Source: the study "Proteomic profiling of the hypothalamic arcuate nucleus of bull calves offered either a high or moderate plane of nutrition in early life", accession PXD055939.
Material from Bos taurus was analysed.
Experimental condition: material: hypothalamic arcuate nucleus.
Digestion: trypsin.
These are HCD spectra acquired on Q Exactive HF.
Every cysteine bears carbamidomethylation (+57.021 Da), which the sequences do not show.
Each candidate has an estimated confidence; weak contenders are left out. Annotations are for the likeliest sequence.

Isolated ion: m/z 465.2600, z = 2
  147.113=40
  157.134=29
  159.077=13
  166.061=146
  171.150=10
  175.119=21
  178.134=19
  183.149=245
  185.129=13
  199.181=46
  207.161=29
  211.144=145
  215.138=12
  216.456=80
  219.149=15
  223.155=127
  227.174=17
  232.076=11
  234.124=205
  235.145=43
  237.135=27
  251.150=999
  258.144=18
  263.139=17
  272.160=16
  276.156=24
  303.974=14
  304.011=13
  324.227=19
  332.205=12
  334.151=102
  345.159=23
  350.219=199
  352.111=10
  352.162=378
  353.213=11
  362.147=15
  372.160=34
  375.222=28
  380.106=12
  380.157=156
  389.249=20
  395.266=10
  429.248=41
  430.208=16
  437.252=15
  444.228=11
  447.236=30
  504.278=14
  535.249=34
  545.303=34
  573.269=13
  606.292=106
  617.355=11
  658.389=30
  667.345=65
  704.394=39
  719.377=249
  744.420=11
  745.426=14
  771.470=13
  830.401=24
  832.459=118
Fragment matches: 147.11 (y1); 276.16 (y2); 375.22 (y3); 535.25 (y4); 606.29 (y5); 719.38 (y6); 832.46 (y7); 211.14 (b2); 324.23 (b3); 395.27 (b4); 258.14 (y2-H2O); 183.15 (a2); 345.16 (internal IAC); 444.23 (internal IACV)
Call: PLIACVEK
Conf.: 99%
Formula: C41H72N10O12S; Precursor mass error: +0.3 ppm; Observed mass: 928.505 Da